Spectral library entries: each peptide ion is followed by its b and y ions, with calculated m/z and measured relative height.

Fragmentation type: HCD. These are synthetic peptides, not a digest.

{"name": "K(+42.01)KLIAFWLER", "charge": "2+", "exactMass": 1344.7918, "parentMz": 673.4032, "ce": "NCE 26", "ions": [[1047.599,100.0,"y8"],[821.430,56.0,"y6"],[934.515,53.0,"y7"],[299.208,49.0,"b2"],[412.292,28.0,"b3"],[750.393,19.0,"y5"],[525.376,18.0,"b4"],[588.350,16.0,"y9 2+"],[596.413,9.0,"b5"],[603.325,9.0,"y4"],[175.119,8.0,"y1"],[743.481,6.0,"b6"],[417.246,5.0,"y3"],[1171.687,5.0,"b9"],[1175.693,5.0,"y9"],[1042.645,4.0,"b8"],[304.162,2.0,"y2"],[929.561,2.0,"b7"]]}

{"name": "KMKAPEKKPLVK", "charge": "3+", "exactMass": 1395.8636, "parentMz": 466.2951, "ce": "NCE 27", "ions": [[634.892,100.0,"y11 2+"],[625.886,63.0,"b11 2+"],[569.371,33.0,"y10 2+"],[356.758,31.0,"y6 2+"],[456.318,31.0,"y4"],[147.113,30.0,"y1"],[469.805,19.0,"y8 2+"],[584.413,15.0,"y5"],[813.465,12.0,"b7"],[505.324,11.0,"y9 2+"],[685.370,11.0,"b6"],[260.143,9.0,"b2"]]}

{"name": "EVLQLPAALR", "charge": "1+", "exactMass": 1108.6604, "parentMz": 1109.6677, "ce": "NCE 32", "ions": [[175.119,100.0,"y1"],[470.261,88.5,"b4"],[527.330,66.7,"y5"],[980.625,56.3,"y9"],[342.202,43.7,"b3"],[583.345,41.4,"b5"],[359.240,25.3,"y3"],[229.118,24.1,"b2"]]}

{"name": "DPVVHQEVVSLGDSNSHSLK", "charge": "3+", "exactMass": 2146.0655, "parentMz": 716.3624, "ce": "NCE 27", "ions": [[944.443,100.0,"y9"],[904.452,40.6,"b8"],[868.932,36.2,"y16 2+"],[1144.559,34.8,"y11"],[452.730,24.6,"b8 2+"],[887.422,24.6,"y8"],[805.384,21.7,"b7"],[1003.521,21.7,"b9"],[572.783,20.3,"y11 2+"],[312.155,18.8,"b3"],[529.267,17.4,"y10 2+"],[1057.527,17.4,"y10"],[1090.553,17.4,"b10"],[545.780,15.9,"b10 2+"],[403.196,14.5,"b7 2+"],[472.725,14.5,"y9 2+"],[772.395,14.5,"y7"],[918.466,14.5,"y17 2+"],[502.264,10.1,"b9 2+"],[411.224,8.7,"b4"],[347.229,7.2,"y3"],[622.318,7.2,"y12 2+"],[685.363,7.2,"y6"],[1243.628,7.2,"y12"],[147.113,5.8,"y1"],[386.701,5.8,"y7 2+"],[444.215,5.8,"y8 2+"],[548.283,5.8,"b5"],[800.402,5.8,"y15 2+"],[213.087,4.3,"b2"],[484.288,4.3,"y4"],[571.320,4.3,"y5"],[968.000,4.3,"y18 2+"],[260.197,2.9,"y2"],[676.341,2.9,"b6"],[1000.987,2.9,"b19 2+"],[630.833,1.4,"b12 2+"],[900.929,1.4,"b17 2+"],[1375.685,1.4,"b13"]]}